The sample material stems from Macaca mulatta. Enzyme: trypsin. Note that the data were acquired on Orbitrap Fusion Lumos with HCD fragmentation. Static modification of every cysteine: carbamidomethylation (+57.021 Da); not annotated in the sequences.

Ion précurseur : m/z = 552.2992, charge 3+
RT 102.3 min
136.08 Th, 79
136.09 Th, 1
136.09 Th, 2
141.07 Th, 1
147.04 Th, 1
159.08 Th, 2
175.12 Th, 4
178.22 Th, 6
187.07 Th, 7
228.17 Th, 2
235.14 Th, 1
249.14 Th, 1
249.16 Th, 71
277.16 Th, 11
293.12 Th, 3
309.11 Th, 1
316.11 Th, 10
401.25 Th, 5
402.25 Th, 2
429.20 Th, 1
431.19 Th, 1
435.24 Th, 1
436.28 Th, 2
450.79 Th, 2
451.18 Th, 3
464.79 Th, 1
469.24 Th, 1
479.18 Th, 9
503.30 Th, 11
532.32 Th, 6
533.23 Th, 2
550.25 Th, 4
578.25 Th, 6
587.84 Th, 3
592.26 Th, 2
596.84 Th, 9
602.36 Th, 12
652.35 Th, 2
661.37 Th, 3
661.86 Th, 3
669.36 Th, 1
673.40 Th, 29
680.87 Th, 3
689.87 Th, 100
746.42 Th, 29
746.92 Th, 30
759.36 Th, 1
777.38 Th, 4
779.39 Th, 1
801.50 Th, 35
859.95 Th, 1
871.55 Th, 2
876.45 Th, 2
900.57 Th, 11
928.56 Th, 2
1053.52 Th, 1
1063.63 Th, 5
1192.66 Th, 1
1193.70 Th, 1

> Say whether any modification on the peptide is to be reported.
None to report.

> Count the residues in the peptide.
14 residues.

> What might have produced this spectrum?
YLGEEYVKAVTNLR
Assignment confidence: 0.99

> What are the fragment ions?
136.08 → imm. Y
159.08 → int. GE-28
175.12 → y1
187.07 → int. GE
228.17 → int. VK
249.16 → a2
277.16 → b2
293.12 → int. EY
316.11 → int. GEE
401.25 → y7^2
402.25 → y3
429.20 → int. LGEE
450.79 → y8^2
479.18 → int. GEEY
503.30 → y4
532.32 → y9^2
587.84 → y10-18^2
592.26 → b5
596.84 → y10^2
602.36 → y5
652.35 → y11-18^2
673.40 → y6
680.87 → y12-18^2
689.87 → y12^2
746.42 → y13^2
746.92 → y13^2 isotope
801.50 → y7
900.57 → y8
1053.52 → b9
1063.63 → y9

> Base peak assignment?
m/z 689.87 is y12^2: the last 12 residues (GEEYVKAVTNLR), charge 2+.

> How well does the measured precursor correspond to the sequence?
The calculated m/z comes out at 552.2982, for an error of +1.9 ppm.

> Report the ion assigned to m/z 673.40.
The signal at m/z 673.40 corresponds to y6, namely the last 6 residues (AVTNLR), charge 1+.